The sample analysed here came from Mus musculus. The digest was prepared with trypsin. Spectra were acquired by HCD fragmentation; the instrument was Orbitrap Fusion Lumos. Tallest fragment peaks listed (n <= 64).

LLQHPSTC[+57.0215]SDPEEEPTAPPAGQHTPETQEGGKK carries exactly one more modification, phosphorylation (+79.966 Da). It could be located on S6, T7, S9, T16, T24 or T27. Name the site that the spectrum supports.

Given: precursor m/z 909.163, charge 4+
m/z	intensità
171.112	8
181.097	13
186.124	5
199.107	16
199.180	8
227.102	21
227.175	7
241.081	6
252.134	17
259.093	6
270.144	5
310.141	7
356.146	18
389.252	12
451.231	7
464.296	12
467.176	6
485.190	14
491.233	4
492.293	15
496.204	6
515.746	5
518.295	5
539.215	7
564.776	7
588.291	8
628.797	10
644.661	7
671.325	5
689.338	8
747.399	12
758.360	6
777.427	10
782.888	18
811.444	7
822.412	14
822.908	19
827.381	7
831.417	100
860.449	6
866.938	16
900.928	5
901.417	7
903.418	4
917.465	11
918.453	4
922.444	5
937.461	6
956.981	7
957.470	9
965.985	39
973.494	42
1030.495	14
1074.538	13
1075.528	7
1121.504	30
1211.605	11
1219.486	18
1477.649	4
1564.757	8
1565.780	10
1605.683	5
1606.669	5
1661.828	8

Judged by b(7) at 777.427 and b(8) at 937.461, the fit is to S9 and not to T7. Judged by b(7) at 777.427 and b(8) at 937.461, the fit is to S9 and not to S6. The modification must be on S9, not on T16, to fit y(19)++ at 965.985, y(20)++ at 1030.495 and b(10) at 1219.486. The modification is located at S9, i.e. LLQHPSTC[+57.0215]S[+79.9663]DPEEEPTAPPAGQHTPETQEGGKK.

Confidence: strong
Fragment matches:
171.11	int PT-CO
181.10	int PT-H2O
186.12	int GK
199.11	int PT
199.18	a(2)
227.10	int PE
227.18	b(2)
241.08	int EE-H2O
252.13	int PTA-H2O
259.09	int EE
270.14	int PTA
356.15	int PEE
389.25	y(4)
451.23	int PPAGQ
464.30	a(4)
485.19	int PEEE
491.23	int PAGQH
492.29	b(4)
518.30	y(5)
588.29	int PPAGQH
747.40	y(7)
777.43	b(7)
782.89	y(15)++
822.41	y(16)-H2O++
822.91	y(16)-NH3++
831.42	y(16)++
866.94	y(17)++
917.47	y(18)++
937.46	b(8)
956.98	y(19)-H2O++
957.47	y(19)-NH3++
965.99	y(19)++
973.49	y(9)
1030.50	y(20)++
1074.54	y(10)
1121.50	b(10)-H3PO4
1211.61	y(11)
1219.49	b(10)
1564.76	y(15)
1605.68	b(14)-H3PO4
1661.83	y(16)